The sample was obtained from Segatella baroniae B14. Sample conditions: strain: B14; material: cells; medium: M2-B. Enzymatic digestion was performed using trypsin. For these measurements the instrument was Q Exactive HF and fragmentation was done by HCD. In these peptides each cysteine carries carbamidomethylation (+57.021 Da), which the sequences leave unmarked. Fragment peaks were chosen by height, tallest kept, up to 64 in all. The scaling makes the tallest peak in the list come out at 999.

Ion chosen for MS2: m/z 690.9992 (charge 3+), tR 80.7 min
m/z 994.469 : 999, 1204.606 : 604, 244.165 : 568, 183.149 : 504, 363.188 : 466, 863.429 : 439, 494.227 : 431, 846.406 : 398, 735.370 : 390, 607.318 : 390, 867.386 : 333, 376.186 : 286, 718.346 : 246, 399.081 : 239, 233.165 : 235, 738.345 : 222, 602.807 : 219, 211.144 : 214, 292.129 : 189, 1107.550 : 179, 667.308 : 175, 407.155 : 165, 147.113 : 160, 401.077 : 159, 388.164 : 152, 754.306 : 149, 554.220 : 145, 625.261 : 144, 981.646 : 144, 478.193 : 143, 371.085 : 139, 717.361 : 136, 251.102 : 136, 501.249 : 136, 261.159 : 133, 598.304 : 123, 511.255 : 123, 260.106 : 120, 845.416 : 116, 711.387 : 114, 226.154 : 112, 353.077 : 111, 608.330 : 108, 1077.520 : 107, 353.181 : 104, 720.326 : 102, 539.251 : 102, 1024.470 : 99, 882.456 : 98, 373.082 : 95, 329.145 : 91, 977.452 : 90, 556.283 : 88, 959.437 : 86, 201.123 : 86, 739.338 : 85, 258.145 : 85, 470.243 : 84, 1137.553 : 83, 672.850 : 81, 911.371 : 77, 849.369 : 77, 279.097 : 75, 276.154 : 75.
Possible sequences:
1) IFDYQAEPIMQQLMSEK (prob. 0.99)
Modified residues: none
Intensity explained: 71%
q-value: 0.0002
Source protein: Dipeptidyl-peptidase (PBR_0035, D8DXK2)
Residues the ladder does not order: I1-F2, Q12-L13
Annotation:
  147.11 y1
  183.15 PI-CO internal
  211.14 PI internal
  233.17 a2
  251.10 DY-CO internal
  258.15 y2-H2O
  260.11 MQ internal
  261.16 b2
  276.15 y2
  279.10 DY internal
  292.13 YQ internal
  329.15 QAE internal
  363.19 y3
  376.19 b3
  388.16 MQQ internal
  407.16 DYQ internal
  470.24 PIMQ internal
  478.19 DYQA internal
  494.23 y4
  501.25 IMQQ internal
  511.26 a4
  539.25 b4
  598.30 PIMQQ internal
  602.81 y10++
  667.31 b5
  711.39 PIMQQL internal
  717.36 y6-H2O
  718.35 y6-NH3
  735.37 y6
  738.35 b6
  845.42 y7-H2O
  846.41 y7-NH3
  863.43 y7
  867.39 b7
  994.47 y8
  1077.52 b9
  1107.55 y9
  1204.61 y10